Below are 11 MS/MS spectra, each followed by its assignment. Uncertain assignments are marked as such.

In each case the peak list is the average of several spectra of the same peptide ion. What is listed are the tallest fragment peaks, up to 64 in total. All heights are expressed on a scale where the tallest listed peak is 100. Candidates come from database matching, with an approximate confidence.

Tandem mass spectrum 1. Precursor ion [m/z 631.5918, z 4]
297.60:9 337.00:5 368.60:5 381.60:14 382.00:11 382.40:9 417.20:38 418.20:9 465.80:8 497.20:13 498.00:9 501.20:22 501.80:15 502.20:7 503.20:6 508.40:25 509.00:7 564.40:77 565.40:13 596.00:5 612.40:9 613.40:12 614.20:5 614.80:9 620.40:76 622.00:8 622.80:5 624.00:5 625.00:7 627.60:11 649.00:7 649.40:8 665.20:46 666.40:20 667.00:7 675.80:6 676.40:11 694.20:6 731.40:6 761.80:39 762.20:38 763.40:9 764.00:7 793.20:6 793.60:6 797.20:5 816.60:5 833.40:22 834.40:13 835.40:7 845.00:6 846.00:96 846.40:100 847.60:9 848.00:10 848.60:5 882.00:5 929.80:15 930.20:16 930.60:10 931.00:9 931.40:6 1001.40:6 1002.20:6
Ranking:
* KAEPAPAPAPAPEPPKADAVDLSGVK	0.90
Peak assignments:
- b6²⁺, 297.60
- b8²⁺, 381.60
- b9²⁺, 417.20
- b10²⁺, 465.80
- b5, 497.20
- b11²⁺, 501.20
- y15³⁺, 508.40
- y17³⁺, 564.40
- y19³⁺, 620.40
- y13²⁺, 649.00
- b7, 665.20
- y21³⁺, 676.40
- y15²⁺, 761.80
- b9, 833.40
- b9 iso1, 834.40
- y17²⁺, 846.40
- y19²⁺, 929.80
- b11, 1001.40

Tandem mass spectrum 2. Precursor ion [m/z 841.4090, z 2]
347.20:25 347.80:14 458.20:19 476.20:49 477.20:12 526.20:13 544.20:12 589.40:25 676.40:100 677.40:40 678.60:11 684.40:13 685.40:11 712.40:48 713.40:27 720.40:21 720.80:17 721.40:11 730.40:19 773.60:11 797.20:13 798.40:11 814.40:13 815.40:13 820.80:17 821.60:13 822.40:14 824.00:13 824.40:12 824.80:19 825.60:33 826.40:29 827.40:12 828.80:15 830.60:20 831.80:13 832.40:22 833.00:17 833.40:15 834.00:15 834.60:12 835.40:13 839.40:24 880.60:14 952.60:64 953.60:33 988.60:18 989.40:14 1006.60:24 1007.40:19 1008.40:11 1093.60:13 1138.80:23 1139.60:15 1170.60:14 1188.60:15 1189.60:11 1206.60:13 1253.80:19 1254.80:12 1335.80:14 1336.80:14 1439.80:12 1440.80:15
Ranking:
* ELWDWLYSLEAEK	0.99
Peak assignments:
- y3, 347.20
- y4-H2O, 458.20
- y4, 476.20
- y4 iso1, 477.20
- b4-H2O, 526.20
- b4, 544.20
- y5, 589.40
- y6, 676.40
- y6 iso1, 677.40
- b5-H2O, 712.40
- b5-H2O iso1, 713.40
- y11²⁺, 720.40
- b5, 730.40
- b6-H2O, 825.60
- precursor-H2O²⁺, 832.40
- y7, 839.40
- y8, 952.60
- y8 iso1, 953.60
- b7-H2O, 988.60
- b7-H2O iso1, 989.40
- b7, 1006.60
- b7 iso1, 1007.40
- b8, 1093.60
- y9, 1138.80
- b9-H2O, 1188.60
- b9-H2O iso1, 1189.60
- b9, 1206.60
- y10, 1253.80
- y10 iso1, 1254.80
- b10, 1335.80
- b10 iso1, 1336.80
- y11, 1439.80

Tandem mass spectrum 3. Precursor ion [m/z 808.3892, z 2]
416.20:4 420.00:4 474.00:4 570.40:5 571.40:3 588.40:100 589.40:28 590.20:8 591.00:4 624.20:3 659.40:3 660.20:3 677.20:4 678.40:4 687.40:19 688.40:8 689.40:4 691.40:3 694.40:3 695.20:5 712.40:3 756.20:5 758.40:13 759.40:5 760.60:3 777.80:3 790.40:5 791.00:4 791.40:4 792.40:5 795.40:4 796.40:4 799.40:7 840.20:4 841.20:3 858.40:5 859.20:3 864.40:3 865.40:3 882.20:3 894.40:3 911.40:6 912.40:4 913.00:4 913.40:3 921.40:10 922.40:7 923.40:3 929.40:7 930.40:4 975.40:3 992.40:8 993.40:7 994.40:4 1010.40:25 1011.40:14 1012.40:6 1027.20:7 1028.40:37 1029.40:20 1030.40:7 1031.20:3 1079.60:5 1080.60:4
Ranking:
* GYTSQSAYAVPAGSTR	0.90
Peak assignments:
- y6, 588.40
- y6 iso1, 589.40
- b6, 624.20
- b7-H2O, 677.20
- y7, 687.40
- y7 iso1, 688.40
- b7, 695.20
- y8, 758.40
- y8 iso1, 759.40
- b8, 858.40
- b9-H2O, 911.40
- y9, 921.40
- y9 iso1, 922.40
- b9, 929.40
- b9 iso1, 930.40
- y10, 992.40
- b10-H2O, 1010.40
- b10, 1028.40
- b10 iso1, 1029.40
- y11, 1079.60
- y11 iso1, 1080.60

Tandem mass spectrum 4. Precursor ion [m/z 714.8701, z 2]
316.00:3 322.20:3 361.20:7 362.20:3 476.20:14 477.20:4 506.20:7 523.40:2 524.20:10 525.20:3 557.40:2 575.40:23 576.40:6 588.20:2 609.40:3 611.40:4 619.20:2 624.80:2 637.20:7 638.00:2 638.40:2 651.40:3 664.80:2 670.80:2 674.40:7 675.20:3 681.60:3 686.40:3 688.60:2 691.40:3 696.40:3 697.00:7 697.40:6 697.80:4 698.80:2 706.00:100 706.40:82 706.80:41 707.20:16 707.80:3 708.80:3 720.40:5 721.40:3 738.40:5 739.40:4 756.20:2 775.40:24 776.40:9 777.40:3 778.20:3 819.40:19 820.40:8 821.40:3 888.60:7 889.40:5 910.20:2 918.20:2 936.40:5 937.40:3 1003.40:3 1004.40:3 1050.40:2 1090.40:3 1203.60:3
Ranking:
* QPLSDITVVDGER	0.99
Peak assignments:
- b3-NH3, 322.20
- y3, 361.20
- y4, 476.20
- y4 iso1, 477.20
- b5-NH3, 524.20
- b5-NH3 iso1, 525.20
- y5, 575.40
- y5 iso1, 576.40
- y6, 674.40
- precursor-H2O²⁺, 706.00
- b7-NH3, 738.40
- y7, 775.40
- y7 iso1, 776.40
- y8, 888.60
- y8 iso1, 889.40
- y11, 1203.60

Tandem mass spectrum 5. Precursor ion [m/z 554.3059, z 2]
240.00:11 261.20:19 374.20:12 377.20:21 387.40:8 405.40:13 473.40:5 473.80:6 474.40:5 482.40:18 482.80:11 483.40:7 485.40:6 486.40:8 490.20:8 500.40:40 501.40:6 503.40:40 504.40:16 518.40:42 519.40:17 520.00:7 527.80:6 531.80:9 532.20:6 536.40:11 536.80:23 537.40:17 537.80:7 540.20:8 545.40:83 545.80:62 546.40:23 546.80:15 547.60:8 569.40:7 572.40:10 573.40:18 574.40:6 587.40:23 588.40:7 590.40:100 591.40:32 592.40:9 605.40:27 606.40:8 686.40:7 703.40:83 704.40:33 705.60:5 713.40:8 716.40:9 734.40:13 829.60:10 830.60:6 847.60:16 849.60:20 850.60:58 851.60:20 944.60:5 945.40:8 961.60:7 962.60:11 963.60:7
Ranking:
* GSLFLSELNK	0.99
Peak assignments:
- y2, 261.20
- y3, 374.20
- b4-H2O, 387.40
- b4, 405.40
- y8²⁺, 482.40
- y4-H2O, 485.40
- y4-NH3, 486.40
- b5-H2O, 500.40
- y4, 503.40
- y4 iso1, 504.40
- b5, 518.40
- b5 iso1, 519.40
- precursor-H2O²⁺, 545.40
- y5-H2O, 572.40
- y5-NH3, 573.40
- y5-NH3 iso1, 574.40
- b6-H2O, 587.40
- y5, 590.40
- y5 iso1, 591.40
- b6, 605.40
- b6 iso1, 606.40
- y6-NH3, 686.40
- y6, 703.40
- y6 iso1, 704.40
- b7-H2O, 716.40
- b7, 734.40
- b8-H2O, 829.60
- b8-H2O iso1, 830.60
- b8, 847.60
- y7, 850.60
- y7 iso1, 851.60
- b9-NH3, 944.60
- b9, 961.60

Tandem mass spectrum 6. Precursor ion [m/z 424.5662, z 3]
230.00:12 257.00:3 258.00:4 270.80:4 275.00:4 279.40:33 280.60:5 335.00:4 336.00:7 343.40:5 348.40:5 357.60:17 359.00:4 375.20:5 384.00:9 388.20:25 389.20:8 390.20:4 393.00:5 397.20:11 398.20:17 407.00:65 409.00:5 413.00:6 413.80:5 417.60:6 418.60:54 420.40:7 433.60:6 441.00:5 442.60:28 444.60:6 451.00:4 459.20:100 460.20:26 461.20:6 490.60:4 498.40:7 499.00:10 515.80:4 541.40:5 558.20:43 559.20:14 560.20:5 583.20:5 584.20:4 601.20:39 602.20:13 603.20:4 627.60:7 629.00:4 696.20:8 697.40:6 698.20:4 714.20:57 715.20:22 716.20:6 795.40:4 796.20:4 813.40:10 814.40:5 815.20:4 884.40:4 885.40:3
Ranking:
* QLEDDLVALQK	0.99
Peak assignments:
- y4²⁺, 230.00
- y5²⁺, 279.40
- b6²⁺, 357.60
- y3, 388.20
- y3 iso1, 389.20
- b7-H2O²⁺, 398.20
- b7²⁺, 407.00
- precursor-H2O³⁺, 418.60
- y4, 459.20
- y4 iso1, 460.20
- b9²⁺, 499.00
- y9²⁺, 515.80
- y5, 558.20
- y5 iso1, 559.20
- b5-H2O, 583.20
- b5, 601.20
- b5 iso1, 602.20
- b6, 714.20
- b6 iso1, 715.20
- b7, 813.40
- b7 iso1, 814.40
- b8, 884.40

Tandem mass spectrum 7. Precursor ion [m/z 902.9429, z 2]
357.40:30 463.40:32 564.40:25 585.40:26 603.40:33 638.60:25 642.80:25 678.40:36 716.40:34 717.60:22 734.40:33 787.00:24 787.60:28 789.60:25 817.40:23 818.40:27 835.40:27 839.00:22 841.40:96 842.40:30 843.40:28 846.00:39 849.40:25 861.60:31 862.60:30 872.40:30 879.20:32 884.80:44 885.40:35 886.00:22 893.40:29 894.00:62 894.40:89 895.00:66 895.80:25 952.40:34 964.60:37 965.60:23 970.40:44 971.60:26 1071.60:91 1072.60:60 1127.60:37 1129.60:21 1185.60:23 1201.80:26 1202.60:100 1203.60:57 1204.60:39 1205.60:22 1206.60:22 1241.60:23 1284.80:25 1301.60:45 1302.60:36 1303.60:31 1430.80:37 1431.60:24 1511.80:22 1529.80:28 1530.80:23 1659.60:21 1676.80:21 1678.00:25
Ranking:
* KFVEVMTEYNTTQSK	0.99
Peak assignments:
- b3-H2O, 357.40
- y4, 463.40
- y5, 564.40
- b5-H2O, 585.40
- b5, 603.40
- y6, 678.40
- b6, 734.40
- b7-H2O, 817.40
- b7-NH3, 818.40
- b7, 835.40
- y14²⁺, 839.00
- y7, 841.40
- y7 iso1, 842.40
- precursor-H2O²⁺, 894.40
- b8, 964.60
- b8 iso1, 965.60
- y8, 970.40
- y8 iso1, 971.60
- y9, 1071.60
- y9 iso1, 1072.60
- b9, 1127.60
- y10-NH3, 1185.60
- y10, 1202.60
- y10 iso1, 1203.60
- b10, 1241.60
- y11, 1301.60
- y11 iso1, 1302.60
- y12, 1430.80
- y13-H2O, 1511.80
- y13, 1529.80
- y13 iso1, 1530.80
- y14, 1676.80
- y14 iso1, 1678.00

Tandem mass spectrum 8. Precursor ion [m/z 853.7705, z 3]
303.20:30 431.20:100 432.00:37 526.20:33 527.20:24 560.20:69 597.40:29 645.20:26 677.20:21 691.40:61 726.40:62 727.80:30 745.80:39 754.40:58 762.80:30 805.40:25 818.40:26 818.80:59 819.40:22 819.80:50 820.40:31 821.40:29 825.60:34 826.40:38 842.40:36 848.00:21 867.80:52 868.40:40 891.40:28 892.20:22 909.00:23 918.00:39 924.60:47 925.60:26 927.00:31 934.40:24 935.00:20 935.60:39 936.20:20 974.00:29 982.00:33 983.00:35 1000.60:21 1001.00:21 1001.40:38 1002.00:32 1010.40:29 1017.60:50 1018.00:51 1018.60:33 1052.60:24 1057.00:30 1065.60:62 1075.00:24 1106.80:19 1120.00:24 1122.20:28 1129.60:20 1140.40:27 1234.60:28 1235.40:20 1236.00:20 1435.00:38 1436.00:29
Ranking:
* AVELLAEVVQSLSLSEAEMEQQR	0.99
Peak assignments:
- y2, 303.20
- y3, 431.20
- b5, 526.20
- y4, 560.20
- b6, 597.40
- y5, 691.40
- b7, 726.40
- y13²⁺, 754.40
- y14²⁺, 818.80
- y6, 820.40
- b8, 825.60
- precursor-H2O³⁺, 848.00
- y15²⁺, 867.80
- y7, 891.40
- b9, 924.60
- b9 iso1, 925.60
- b18²⁺, 935.00
- y17²⁺, 982.00
- b19²⁺, 1000.60
- y18²⁺, 1017.60
- b10, 1052.60
- b21-H2O²⁺, 1120.00

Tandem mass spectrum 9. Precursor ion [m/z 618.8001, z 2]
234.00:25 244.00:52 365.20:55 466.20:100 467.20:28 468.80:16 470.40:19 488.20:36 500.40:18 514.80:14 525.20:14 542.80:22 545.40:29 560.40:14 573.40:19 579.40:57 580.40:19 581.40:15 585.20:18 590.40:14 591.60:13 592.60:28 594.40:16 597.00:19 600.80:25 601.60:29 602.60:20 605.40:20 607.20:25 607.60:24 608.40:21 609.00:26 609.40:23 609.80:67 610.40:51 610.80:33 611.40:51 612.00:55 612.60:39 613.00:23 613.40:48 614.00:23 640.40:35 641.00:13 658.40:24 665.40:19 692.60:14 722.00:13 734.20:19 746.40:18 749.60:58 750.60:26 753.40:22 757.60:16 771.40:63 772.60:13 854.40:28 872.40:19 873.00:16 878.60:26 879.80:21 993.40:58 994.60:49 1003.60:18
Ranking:
* GWDEGLLTMSK	0.99
Peak assignments:
- y2, 234.00
- b2, 244.00
- y3, 365.20
- y4, 466.20
- y4 iso1, 467.20
- b4, 488.20
- b5, 545.40
- y5, 579.40
- y5 iso1, 580.40
- y10²⁺, 590.40
- precursor-H2O²⁺, 609.80
- b6, 658.40
- y6, 692.60
- y7, 749.60
- y7 iso1, 750.60
- b7-H2O, 753.40
- b7, 771.40
- b7 iso1, 772.60
- b8-H2O, 854.40
- b8, 872.40
- y8, 878.60
- y9, 993.40
- b9, 1003.60

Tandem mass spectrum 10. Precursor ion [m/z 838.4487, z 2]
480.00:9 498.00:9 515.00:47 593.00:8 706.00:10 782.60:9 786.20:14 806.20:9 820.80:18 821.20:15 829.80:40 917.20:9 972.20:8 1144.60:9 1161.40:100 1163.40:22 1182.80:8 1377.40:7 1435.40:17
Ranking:
* LKGTDPEETILNAFK	0.60
Peak assignments:
- b5-NH3, 498.00
- b5, 515.00
- y7, 806.20
- y8-H2O, 917.20
- y10, 1161.40
- y12, 1377.40

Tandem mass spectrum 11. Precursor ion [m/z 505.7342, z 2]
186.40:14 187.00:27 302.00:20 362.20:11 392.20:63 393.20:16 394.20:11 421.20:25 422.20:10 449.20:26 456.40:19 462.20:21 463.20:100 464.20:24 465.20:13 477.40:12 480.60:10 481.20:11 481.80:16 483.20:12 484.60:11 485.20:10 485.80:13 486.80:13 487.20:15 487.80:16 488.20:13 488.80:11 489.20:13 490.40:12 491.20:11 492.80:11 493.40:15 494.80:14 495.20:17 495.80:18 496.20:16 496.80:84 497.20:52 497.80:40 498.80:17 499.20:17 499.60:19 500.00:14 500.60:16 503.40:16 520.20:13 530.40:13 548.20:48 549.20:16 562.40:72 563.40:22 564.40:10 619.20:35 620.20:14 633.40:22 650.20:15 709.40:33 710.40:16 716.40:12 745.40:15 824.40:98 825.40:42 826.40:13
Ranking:
* GEDFVANMK	0.99
Peak assignments:
- b2, 187.00
- b3, 302.00
- y3, 392.20
- y3 iso1, 393.20
- b4, 449.20
- y4, 463.20
- y4 iso1, 464.20
- y8²⁺, 477.40
- precursor-H2O²⁺, 496.80
- b5, 548.20
- b5 iso1, 549.20
- y5, 562.40
- y5 iso1, 563.40
- b6, 619.20
- b6 iso1, 620.20
- y6, 709.40
- y6 iso1, 710.40
- y7, 824.40
- y7 iso1, 825.40

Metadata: The sample was obtained from Danio rerio. Spectra were acquired by CID fragmentation. Expect fragment mass errors of up to 0.5 m/z.